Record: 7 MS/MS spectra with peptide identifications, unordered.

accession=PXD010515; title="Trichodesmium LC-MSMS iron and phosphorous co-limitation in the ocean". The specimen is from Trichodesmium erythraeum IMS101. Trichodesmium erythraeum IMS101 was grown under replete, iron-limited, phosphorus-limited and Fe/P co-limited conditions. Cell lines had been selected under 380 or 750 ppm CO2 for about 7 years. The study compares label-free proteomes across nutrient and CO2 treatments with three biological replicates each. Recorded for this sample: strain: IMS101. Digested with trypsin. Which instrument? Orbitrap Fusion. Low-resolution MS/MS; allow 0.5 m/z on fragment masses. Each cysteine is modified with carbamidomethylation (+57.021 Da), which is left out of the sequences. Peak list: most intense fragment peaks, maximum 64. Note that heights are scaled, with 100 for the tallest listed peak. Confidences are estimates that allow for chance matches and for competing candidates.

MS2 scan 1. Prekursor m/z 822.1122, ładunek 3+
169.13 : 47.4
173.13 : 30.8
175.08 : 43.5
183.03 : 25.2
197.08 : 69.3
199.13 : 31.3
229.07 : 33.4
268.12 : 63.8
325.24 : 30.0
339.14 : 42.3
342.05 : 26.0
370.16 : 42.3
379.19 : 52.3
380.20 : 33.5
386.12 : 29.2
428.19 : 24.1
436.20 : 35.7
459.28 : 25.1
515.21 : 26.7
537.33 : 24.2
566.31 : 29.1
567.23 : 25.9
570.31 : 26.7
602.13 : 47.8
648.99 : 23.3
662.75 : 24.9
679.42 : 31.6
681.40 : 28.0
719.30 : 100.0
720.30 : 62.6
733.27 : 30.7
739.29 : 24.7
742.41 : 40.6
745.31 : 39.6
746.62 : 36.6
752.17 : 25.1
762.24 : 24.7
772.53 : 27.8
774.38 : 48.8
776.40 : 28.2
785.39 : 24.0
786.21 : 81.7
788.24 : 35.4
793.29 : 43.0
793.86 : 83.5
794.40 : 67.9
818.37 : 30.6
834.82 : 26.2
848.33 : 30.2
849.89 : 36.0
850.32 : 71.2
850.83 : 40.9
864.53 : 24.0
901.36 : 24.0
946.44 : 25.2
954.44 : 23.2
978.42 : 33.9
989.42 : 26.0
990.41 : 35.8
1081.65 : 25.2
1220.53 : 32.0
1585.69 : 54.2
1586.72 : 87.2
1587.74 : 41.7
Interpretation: SLPVAANIIPLGVNEEKPQDGFR
Probability: 0.90
Bonds covered: 6 of 22
Peak annotations:
169.13 : 47.4 (?)
173.13 : 30.8 (a2)
175.08 : 43.5 (y1)
183.03 : 25.2 (b2-H2O)
197.08 : 69.3 (?)
199.13 : 31.3 (?)
229.07 : 33.4 (?)
268.12 : 63.8 (?)
325.24 : 30.0 (?)
339.14 : 42.3 (?)
342.05 : 26.0 (?)
370.16 : 42.3 (?)
379.19 : 52.3 (y3)
380.20 : 33.5 (?)
386.12 : 29.2 (?)
428.19 : 24.1 (?)
436.20 : 35.7 (?)
459.28 : 25.1 (y12(3+))
515.21 : 26.7 (?)
537.33 : 24.2 (?)
566.31 : 29.1 (?)
567.23 : 25.9 (?)
570.31 : 26.7 (?)
602.13 : 47.8 (?)
648.99 : 23.3 (?)
662.75 : 24.9 (?)
679.42 : 31.6 (?)
681.40 : 28.0 (?)
719.30 : 100.0 (y6)
720.30 : 62.6 (?)
733.27 : 30.7 (?)
739.29 : 24.7 (?)
742.41 : 40.6 (?)
745.31 : 39.6 (y13(2+) or b15(2+))
746.62 : 36.6 (?)
752.17 : 25.1 (?)
762.24 : 24.7 (?)
772.53 : 27.8 (?)
774.38 : 48.8 (?)
776.40 : 28.2 (?)
785.39 : 24.0 (?)
786.21 : 81.7 (?)
788.24 : 35.4 (?)
793.29 : 43.0 (?)
793.86 : 83.5 (y14(2+))
794.40 : 67.9 (?)
818.37 : 30.6 (?)
834.82 : 26.2 (?)
848.33 : 30.2 (?)
849.89 : 36.0 (?)
850.32 : 71.2 (y15(2+))
850.83 : 40.9 (?)
864.53 : 24.0 (b17-H2O(2+))
901.36 : 24.0 (?)
946.44 : 25.2 (?)
954.44 : 23.2 (y17-H2O(2+))
978.42 : 33.9 (?)
989.42 : 26.0 (?)
990.41 : 35.8 (?)
1081.65 : 25.2 (?)
1220.53 : 32.0 (?)
1585.69 : 54.2 (y14)
1586.72 : 87.2 (?)
1587.74 : 41.7 (?)

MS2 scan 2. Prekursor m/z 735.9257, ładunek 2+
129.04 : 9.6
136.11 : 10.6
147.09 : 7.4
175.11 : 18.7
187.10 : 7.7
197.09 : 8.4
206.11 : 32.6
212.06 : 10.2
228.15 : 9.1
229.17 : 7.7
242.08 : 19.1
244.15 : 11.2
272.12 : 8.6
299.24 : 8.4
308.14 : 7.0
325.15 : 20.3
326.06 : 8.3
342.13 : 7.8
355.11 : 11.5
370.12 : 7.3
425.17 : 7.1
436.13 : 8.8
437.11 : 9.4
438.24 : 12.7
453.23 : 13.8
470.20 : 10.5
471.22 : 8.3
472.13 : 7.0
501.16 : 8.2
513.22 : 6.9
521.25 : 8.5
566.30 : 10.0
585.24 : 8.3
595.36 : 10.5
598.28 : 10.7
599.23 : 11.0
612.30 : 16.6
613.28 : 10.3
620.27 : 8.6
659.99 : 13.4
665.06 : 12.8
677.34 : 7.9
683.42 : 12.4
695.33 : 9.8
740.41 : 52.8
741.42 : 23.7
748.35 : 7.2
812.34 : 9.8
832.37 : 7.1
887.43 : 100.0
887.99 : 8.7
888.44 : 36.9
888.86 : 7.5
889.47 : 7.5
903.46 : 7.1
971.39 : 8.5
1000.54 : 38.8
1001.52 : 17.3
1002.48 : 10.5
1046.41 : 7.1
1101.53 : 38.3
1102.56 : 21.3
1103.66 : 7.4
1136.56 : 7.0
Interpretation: AGLQTIFGAPNLLR
Probability: 0.99
Bonds covered: 9 of 13
Peak annotations:
129.04 : 9.6 (b2)
136.11 : 10.6 (?)
147.09 : 7.4 (?)
175.11 : 18.7 (y1)
187.10 : 7.7 (?)
197.09 : 8.4 (?)
206.11 : 32.6 (?)
212.06 : 10.2 (?)
228.15 : 9.1 (?)
229.17 : 7.7 (?)
242.08 : 19.1 (b3)
244.15 : 11.2 (?)
272.12 : 8.6 (?)
299.24 : 8.4 (?)
308.14 : 7.0 (?)
325.15 : 20.3 (?)
326.06 : 8.3 (?)
342.13 : 7.8 (a4)
355.11 : 11.5 (?)
370.12 : 7.3 (b4)
425.17 : 7.1 (?)
436.13 : 8.8 (?)
437.11 : 9.4 (?)
438.24 : 12.7 (?)
453.23 : 13.8 (b5-H2O)
470.20 : 10.5 (?)
471.22 : 8.3 (b5)
472.13 : 7.0 (?)
501.16 : 8.2 (?)
513.22 : 6.9 (?)
521.25 : 8.5 (?)
566.30 : 10.0 (b6-H2O)
585.24 : 8.3 (?)
595.36 : 10.5 (y5-NH3)
598.28 : 10.7 (?)
599.23 : 11.0 (?)
612.30 : 16.6 (y5)
613.28 : 10.3 (?)
620.27 : 8.6 (?)
659.99 : 13.4 (?)
665.06 : 12.8 (?)
677.34 : 7.9 (?)
683.42 : 12.4 (y6)
695.33 : 9.8 (?)
740.41 : 52.8 (y7)
741.42 : 23.7 (y7 13C)
748.35 : 7.2 (?)
812.34 : 9.8 (?)
832.37 : 7.1 (?)
887.43 : 100.0 (y8)
887.99 : 8.7 (?)
888.44 : 36.9 (?)
888.86 : 7.5 (?)
889.47 : 7.5 (?)
903.46 : 7.1 (?)
971.39 : 8.5 (?)
1000.54 : 38.8 (y9)
1001.52 : 17.3 (y9 13C)
1002.48 : 10.5 (?)
1046.41 : 7.1 (?)
1101.53 : 38.3 (y10)
1102.56 : 21.3 (y10 13C)
1103.66 : 7.4 (?)
1136.56 : 7.0 (?)

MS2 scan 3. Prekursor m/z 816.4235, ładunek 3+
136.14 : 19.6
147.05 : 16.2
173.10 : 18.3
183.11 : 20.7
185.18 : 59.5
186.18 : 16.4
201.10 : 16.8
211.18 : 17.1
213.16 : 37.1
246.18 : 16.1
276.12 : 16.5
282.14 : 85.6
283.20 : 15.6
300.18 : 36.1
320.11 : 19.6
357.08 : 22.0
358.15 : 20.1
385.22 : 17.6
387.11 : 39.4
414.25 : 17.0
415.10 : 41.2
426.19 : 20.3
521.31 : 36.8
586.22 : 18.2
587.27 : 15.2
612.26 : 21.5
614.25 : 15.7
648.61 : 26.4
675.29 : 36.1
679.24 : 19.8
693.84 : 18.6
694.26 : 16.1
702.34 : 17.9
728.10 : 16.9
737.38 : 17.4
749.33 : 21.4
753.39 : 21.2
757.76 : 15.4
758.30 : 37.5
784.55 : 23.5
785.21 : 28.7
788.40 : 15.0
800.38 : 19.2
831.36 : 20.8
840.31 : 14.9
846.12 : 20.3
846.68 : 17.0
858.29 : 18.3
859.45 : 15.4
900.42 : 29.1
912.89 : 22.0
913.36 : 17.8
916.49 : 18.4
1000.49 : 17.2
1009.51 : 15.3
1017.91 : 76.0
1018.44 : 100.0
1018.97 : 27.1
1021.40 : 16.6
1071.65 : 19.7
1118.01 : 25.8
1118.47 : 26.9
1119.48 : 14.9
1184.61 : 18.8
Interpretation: IVSIPIFGDRVDENNEQFQVK
Probability: 0.99
Bonds covered: 10 of 20
Peak annotations:
136.14 : 19.6 (?)
147.05 : 16.2 (y1)
173.10 : 18.3 (?)
183.11 : 20.7 (?)
185.18 : 59.5 (a2)
186.18 : 16.4 (?)
201.10 : 16.8 (?)
211.18 : 17.1 (?)
213.16 : 37.1 (b2)
246.18 : 16.1 (y2)
276.12 : 16.5 (?)
282.14 : 85.6 (b3-H2O)
283.20 : 15.6 (?)
300.18 : 36.1 (b3)
320.11 : 19.6 (?)
357.08 : 22.0 (?)
358.15 : 20.1 (?)
385.22 : 17.6 (?)
387.11 : 39.4 (?)
414.25 : 17.0 (?)
415.10 : 41.2 (?)
426.19 : 20.3 (?)
521.31 : 36.8 (y4)
586.22 : 18.2 (?)
587.27 : 15.2 (?)
612.26 : 21.5 (?)
614.25 : 15.7 (?)
648.61 : 26.4 (?)
675.29 : 36.1 (y11(2+))
679.24 : 19.8 (y17(3+))
693.84 : 18.6 (?)
694.26 : 16.1 (?)
702.34 : 17.9 (?)
728.10 : 16.9 (?)
737.38 : 17.4 (?)
749.33 : 21.4 (?)
753.39 : 21.2 (y12(2+))
757.76 : 15.4 (?)
758.30 : 37.5 (?)
784.55 : 23.5 (?)
785.21 : 28.7 (?)
788.40 : 15.0 (?)
800.38 : 19.2 (?)
831.36 : 20.8 (?)
840.31 : 14.9 (?)
846.12 : 20.3 (?)
846.68 : 17.0 (?)
858.29 : 18.3 (?)
859.45 : 15.4 (?)
900.42 : 29.1 (b16(2+))
912.89 : 22.0 (y15(2+))
913.36 : 17.8 (?)
916.49 : 18.4 (?)
1000.49 : 17.2 (?)
1009.51 : 15.3 (?)
1017.91 : 76.0 (?)
1018.44 : 100.0 (y17(2+))
1018.97 : 27.1 (?)
1021.40 : 16.6 (?)
1071.65 : 19.7 (?)
1118.01 : 25.8 (y19(2+))
1118.47 : 26.9 (?)
1119.48 : 14.9 (?)
1184.61 : 18.8 (?)

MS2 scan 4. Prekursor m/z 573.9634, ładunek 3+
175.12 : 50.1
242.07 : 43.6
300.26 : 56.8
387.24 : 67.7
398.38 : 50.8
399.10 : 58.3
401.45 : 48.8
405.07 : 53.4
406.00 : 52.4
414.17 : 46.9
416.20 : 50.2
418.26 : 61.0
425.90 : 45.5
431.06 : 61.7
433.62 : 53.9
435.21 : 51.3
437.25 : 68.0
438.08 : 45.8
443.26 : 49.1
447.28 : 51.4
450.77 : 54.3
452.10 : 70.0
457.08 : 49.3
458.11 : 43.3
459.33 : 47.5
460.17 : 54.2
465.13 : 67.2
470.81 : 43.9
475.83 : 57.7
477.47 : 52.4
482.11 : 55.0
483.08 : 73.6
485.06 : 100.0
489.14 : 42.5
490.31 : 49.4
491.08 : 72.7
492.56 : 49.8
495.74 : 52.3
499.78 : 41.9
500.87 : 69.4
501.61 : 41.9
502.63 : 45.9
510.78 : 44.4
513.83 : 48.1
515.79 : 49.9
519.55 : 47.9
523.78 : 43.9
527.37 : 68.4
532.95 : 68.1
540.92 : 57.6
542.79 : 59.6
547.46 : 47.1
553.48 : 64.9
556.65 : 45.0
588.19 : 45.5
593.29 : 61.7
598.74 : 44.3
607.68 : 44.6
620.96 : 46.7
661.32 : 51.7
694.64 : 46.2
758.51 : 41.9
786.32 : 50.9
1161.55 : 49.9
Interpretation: LQTSESSDNLQEKIK
Probability: 0.90
Bonds covered: 4 of 14
Peak annotations:
175.12 : 50.1 (?)
242.07 : 43.6 (b2)
300.26 : 56.8 (?)
387.24 : 67.7 (?)
398.38 : 50.8 (?)
399.10 : 58.3 (?)
401.45 : 48.8 (?)
405.07 : 53.4 (?)
406.00 : 52.4 (?)
414.17 : 46.9 (?)
416.20 : 50.2 (?)
418.26 : 61.0 (?)
425.90 : 45.5 (?)
431.06 : 61.7 (?)
433.62 : 53.9 (?)
435.21 : 51.3 (?)
437.25 : 68.0 (y7(2+))
438.08 : 45.8 (?)
443.26 : 49.1 (?)
447.28 : 51.4 (?)
450.77 : 54.3 (?)
452.10 : 70.0 (?)
457.08 : 49.3 (?)
458.11 : 43.3 (?)
459.33 : 47.5 (?)
460.17 : 54.2 (?)
465.13 : 67.2 (?)
470.81 : 43.9 (?)
475.83 : 57.7 (?)
477.47 : 52.4 (?)
482.11 : 55.0 (?)
483.08 : 73.6 (?)
485.06 : 100.0 (?)
489.14 : 42.5 (?)
490.31 : 49.4 (?)
491.08 : 72.7 (?)
492.56 : 49.8 (?)
495.74 : 52.3 (?)
499.78 : 41.9 (?)
500.87 : 69.4 (?)
501.61 : 41.9 (?)
502.63 : 45.9 (?)
510.78 : 44.4 (?)
513.83 : 48.1 (?)
515.79 : 49.9 (?)
519.55 : 47.9 (?)
523.78 : 43.9 (?)
527.37 : 68.4 (?)
532.95 : 68.1 (?)
540.92 : 57.6 (?)
542.79 : 59.6 (?)
547.46 : 47.1 (?)
553.48 : 64.9 (?)
556.65 : 45.0 (?)
588.19 : 45.5 (?)
593.29 : 61.7 (?)
598.74 : 44.3 (?)
607.68 : 44.6 (?)
620.96 : 46.7 (?)
661.32 : 51.7 (?)
694.64 : 46.2 (?)
758.51 : 41.9 (y6)
786.32 : 50.9 (?)
1161.55 : 49.9 (y10)

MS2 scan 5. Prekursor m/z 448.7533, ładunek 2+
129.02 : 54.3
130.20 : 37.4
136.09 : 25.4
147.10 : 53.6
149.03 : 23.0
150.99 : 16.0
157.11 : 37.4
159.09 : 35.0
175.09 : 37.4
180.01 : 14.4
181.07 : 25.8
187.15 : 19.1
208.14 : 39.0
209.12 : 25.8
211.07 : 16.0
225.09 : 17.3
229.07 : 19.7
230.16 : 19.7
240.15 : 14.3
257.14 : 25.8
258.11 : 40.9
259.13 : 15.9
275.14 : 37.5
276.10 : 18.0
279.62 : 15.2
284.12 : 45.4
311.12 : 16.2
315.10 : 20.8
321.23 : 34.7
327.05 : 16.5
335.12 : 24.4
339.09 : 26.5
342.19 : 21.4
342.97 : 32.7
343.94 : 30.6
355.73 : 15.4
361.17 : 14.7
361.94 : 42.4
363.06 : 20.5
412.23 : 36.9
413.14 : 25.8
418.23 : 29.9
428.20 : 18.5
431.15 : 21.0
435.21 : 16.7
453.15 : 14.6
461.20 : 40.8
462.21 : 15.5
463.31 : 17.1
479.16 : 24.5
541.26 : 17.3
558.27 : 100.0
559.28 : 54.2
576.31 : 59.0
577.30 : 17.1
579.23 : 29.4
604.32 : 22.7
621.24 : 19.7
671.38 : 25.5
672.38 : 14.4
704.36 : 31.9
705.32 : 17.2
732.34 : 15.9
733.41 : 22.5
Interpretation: QPLPWQK
Probability: 0.99
Bonds covered: 5 of 6
Peak annotations:
129.02 : 54.3 (?)
130.20 : 37.4 (?)
136.09 : 25.4 (?)
147.10 : 53.6 (y1)
149.03 : 23.0 (?)
150.99 : 16.0 (?)
157.11 : 37.4 (?)
159.09 : 35.0 (imm(W))
175.09 : 37.4 (?)
180.01 : 14.4 (?)
181.07 : 25.8 (?)
187.15 : 19.1 (?)
208.14 : 39.0 (b2-H2O)
209.12 : 25.8 (?)
211.07 : 16.0 (?)
225.09 : 17.3 (?)
229.07 : 19.7 (?)
230.16 : 19.7 (?)
240.15 : 14.3 (?)
257.14 : 25.8 (y2-H2O)
258.11 : 40.9 (?)
259.13 : 15.9 (?)
275.14 : 37.5 (y2)
276.10 : 18.0 (?)
279.62 : 15.2 (y4(2+))
284.12 : 45.4 (?)
311.12 : 16.2 (a3)
315.10 : 20.8 (?)
321.23 : 34.7 (b3-H2O)
327.05 : 16.5 (?)
335.12 : 24.4 (?)
339.09 : 26.5 (b3)
342.19 : 21.4 (?)
342.97 : 32.7 (?)
343.94 : 30.6 (?)
355.73 : 15.4 (?)
361.17 : 14.7 (?)
361.94 : 42.4 (?)
363.06 : 20.5 (?)
412.23 : 36.9 (?)
413.14 : 25.8 (?)
418.23 : 29.9 (b4-H2O)
428.20 : 18.5 (?)
431.15 : 21.0 (?)
435.21 : 16.7 (?)
453.15 : 14.6 (?)
461.20 : 40.8 (y3)
462.21 : 15.5 (y3 13C)
463.31 : 17.1 (?)
479.16 : 24.5 (?)
541.26 : 17.3 (y4-NH3)
558.27 : 100.0 (y4)
559.28 : 54.2 (?)
576.31 : 59.0 (?)
577.30 : 17.1 (?)
579.23 : 29.4 (?)
604.32 : 22.7 (b5-H2O)
621.24 : 19.7 (?)
671.38 : 25.5 (y5)
672.38 : 14.4 (y5 13C)
704.36 : 31.9 (?)
705.32 : 17.2 (?)
732.34 : 15.9 (b6-H2O)
733.41 : 22.5 (?)

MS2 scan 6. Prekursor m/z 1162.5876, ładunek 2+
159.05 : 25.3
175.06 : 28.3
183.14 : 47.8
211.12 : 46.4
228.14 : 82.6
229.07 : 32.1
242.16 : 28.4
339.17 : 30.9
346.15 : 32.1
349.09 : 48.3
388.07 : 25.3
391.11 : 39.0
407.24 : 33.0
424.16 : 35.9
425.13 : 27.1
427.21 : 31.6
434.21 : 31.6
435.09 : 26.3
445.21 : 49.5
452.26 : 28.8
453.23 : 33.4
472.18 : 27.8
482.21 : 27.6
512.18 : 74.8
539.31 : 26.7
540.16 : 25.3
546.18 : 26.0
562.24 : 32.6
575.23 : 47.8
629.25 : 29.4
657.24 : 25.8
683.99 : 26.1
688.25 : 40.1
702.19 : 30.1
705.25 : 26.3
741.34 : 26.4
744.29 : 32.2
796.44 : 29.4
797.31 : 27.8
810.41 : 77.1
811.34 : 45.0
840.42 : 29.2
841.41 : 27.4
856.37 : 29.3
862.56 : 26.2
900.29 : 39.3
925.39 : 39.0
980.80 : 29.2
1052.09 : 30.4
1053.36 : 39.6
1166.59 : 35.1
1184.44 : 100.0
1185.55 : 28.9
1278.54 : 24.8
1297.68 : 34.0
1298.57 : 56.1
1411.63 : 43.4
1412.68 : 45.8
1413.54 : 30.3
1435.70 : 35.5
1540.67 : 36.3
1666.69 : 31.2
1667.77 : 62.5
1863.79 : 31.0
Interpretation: INYAPILQNLMQDANISSYR
Probability: 0.99
Bonds covered: 11 of 19
Peak annotations:
159.05 : 25.3 (?)
175.06 : 28.3 (y1)
183.14 : 47.8 (?)
211.12 : 46.4 (b2-NH3)
228.14 : 82.6 (b2)
229.07 : 32.1 (?)
242.16 : 28.4 (?)
339.17 : 30.9 (?)
346.15 : 32.1 (?)
349.09 : 48.3 (?)
388.07 : 25.3 (?)
391.11 : 39.0 (b3)
407.24 : 33.0 (?)
424.16 : 35.9 (?)
425.13 : 27.1 (y3)
427.21 : 31.6 (?)
434.21 : 31.6 (a4)
435.09 : 26.3 (?)
445.21 : 49.5 (b4-NH3)
452.26 : 28.8 (?)
453.23 : 33.4 (?)
472.18 : 27.8 (?)
482.21 : 27.6 (?)
512.18 : 74.8 (y4)
539.31 : 26.7 (?)
540.16 : 25.3 (?)
546.18 : 26.0 (?)
562.24 : 32.6 (?)
575.23 : 47.8 (?)
629.25 : 29.4 (?)
657.24 : 25.8 (?)
683.99 : 26.1 (?)
688.25 : 40.1 (?)
702.19 : 30.1 (?)
705.25 : 26.3 (?)
741.34 : 26.4 (?)
744.29 : 32.2 (?)
796.44 : 29.4 (?)
797.31 : 27.8 (?)
810.41 : 77.1 (y7)
811.34 : 45.0 (y7 13C)
840.42 : 29.2 (?)
841.41 : 27.4 (?)
856.37 : 29.3 (?)
862.56 : 26.2 (?)
900.29 : 39.3 (?)
925.39 : 39.0 (y8)
980.80 : 29.2 (?)
1052.09 : 30.4 (?)
1053.36 : 39.6 (y9)
1166.59 : 35.1 (?)
1184.44 : 100.0 (y10)
1185.55 : 28.9 (y10 13C)
1278.54 : 24.8 (?)
1297.68 : 34.0 (y11)
1298.57 : 56.1 (?)
1411.63 : 43.4 (y12)
1412.68 : 45.8 (y12 13C)
1413.54 : 30.3 (?)
1435.70 : 35.5 (?)
1540.67 : 36.3 (?)
1666.69 : 31.2 (?)
1667.77 : 62.5 (?)
1863.79 : 31.0 (?)

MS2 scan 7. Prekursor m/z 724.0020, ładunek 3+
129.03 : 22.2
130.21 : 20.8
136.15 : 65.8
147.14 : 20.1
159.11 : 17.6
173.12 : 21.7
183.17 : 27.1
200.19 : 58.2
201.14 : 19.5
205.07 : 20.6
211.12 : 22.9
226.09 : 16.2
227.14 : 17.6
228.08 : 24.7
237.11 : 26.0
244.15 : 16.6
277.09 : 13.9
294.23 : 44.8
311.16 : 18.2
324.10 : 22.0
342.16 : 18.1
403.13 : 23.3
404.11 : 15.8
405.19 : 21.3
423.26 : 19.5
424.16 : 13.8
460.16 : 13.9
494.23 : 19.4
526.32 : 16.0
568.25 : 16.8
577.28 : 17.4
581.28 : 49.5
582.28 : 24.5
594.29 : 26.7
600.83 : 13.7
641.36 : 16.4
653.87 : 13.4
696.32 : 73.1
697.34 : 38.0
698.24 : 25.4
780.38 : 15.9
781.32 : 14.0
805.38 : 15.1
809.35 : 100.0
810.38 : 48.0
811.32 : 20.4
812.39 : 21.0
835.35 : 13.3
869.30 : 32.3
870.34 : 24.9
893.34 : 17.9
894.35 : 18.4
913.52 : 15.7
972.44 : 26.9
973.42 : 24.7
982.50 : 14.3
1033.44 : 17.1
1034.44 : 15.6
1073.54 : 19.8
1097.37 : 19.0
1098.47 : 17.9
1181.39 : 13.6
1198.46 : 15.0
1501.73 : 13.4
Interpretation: GM(+15.99)LWHGGGGLDTYLDSAEFK
Probability: 0.99
Bonds covered: 14 of 19
Peak annotations:
129.03 : 22.2 (y1-H2O)
130.21 : 20.8 (?)
136.15 : 65.8 (imm(Y))
147.14 : 20.1 (y1)
159.11 : 17.6 (imm(W))
173.12 : 21.7 (?)
183.17 : 27.1 (?)
200.19 : 58.2 (?)
201.14 : 19.5 (?)
205.07 : 20.6 (b2)
211.12 : 22.9 (?)
226.09 : 16.2 (?)
227.14 : 17.6 (?)
228.08 : 24.7 (?)
237.11 : 26.0 (?)
244.15 : 16.6 (?)
277.09 : 13.9 (y2-NH3)
294.23 : 44.8 (y2)
311.16 : 18.2 (?)
324.10 : 22.0 (?)
342.16 : 18.1 (?)
403.13 : 23.3 (?)
404.11 : 15.8 (?)
405.19 : 21.3 (y3-H2O or y7(2+))
423.26 : 19.5 (y3)
424.16 : 13.8 (?)
460.16 : 13.9 (?)
494.23 : 19.4 (y4)
526.32 : 16.0 (?)
568.25 : 16.8 (?)
577.28 : 17.4 (?)
581.28 : 49.5 (y5)
582.28 : 24.5 (y5 13C)
594.29 : 26.7 (?)
600.83 : 13.7 (?)
641.36 : 16.4 (b5)
653.87 : 13.4 (?)
696.32 : 73.1 (y6)
697.34 : 38.0 (y6 13C)
698.24 : 25.4 (?)
780.38 : 15.9 (?)
781.32 : 14.0 (?)
805.38 : 15.1 (?)
809.35 : 100.0 (y7)
810.38 : 48.0 (y7 13C)
811.32 : 20.4 (?)
812.39 : 21.0 (b8)
835.35 : 13.3 (?)
869.30 : 32.3 (b9)
870.34 : 24.9 (?)
893.34 : 17.9 (?)
894.35 : 18.4 (?)
913.52 : 15.7 (?)
972.44 : 26.9 (y8)
973.42 : 24.7 (?)
982.50 : 14.3 (b10)
1033.44 : 17.1 (?)
1034.44 : 15.6 (?)
1073.54 : 19.8 (y9)
1097.37 : 19.0 (b11)
1098.47 : 17.9 (?)
1181.39 : 13.6 (?)
1198.46 : 15.0 (b12)
1501.73 : 13.4 (?)